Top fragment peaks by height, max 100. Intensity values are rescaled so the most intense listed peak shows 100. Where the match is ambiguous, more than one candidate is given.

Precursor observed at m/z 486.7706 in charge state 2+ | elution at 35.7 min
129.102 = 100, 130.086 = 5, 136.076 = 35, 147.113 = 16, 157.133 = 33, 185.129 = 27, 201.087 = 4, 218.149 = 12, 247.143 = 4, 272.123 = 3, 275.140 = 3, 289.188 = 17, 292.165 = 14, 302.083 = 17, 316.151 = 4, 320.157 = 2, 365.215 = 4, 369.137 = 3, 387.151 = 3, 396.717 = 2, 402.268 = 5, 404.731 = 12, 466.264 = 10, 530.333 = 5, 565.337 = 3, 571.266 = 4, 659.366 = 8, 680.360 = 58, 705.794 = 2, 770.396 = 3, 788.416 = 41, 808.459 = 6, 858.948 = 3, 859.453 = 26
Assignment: LAEEQIAAK - 0.99
Calculated mass: 971.5288 Da | Backbone bonds with an ion: 8 of 8 | From protein: Arginine--tRNA ligase (argS, A0A3S6QN44) | Taxon: Liquorilactobacillus hordei | Precursor neutral mass: 971.527 Da
Peak annotations: y1 at 147.113 | y2 at 218.149 | y3 at 289.188 | y4 at 402.268 | y5 at 530.333 | y6 at 659.366 | y7 at 788.416 | y8 at 859.453 | b2 at 185.129 | b5 at 571.266 | y1-H2O at 129.102 | y1-NH3 at 130.086 | y7-H2O at 770.396 | a2 at 157.133 | internal-AE at 201.087 | internal-EEQ at 387.151

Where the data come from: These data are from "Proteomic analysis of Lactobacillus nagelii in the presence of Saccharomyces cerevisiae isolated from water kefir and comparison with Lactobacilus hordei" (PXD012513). Experimental condition: organism: Liquorilactobacillus hordei; strain: TMW 1.1822; material: whole culture cells; treatment: none (single culture); time: 10 hour; medium: water kefir medium. Protein digestion was performed with trypsin. Acquisition details: instrument Q Exactive HF, fragmentation HCD.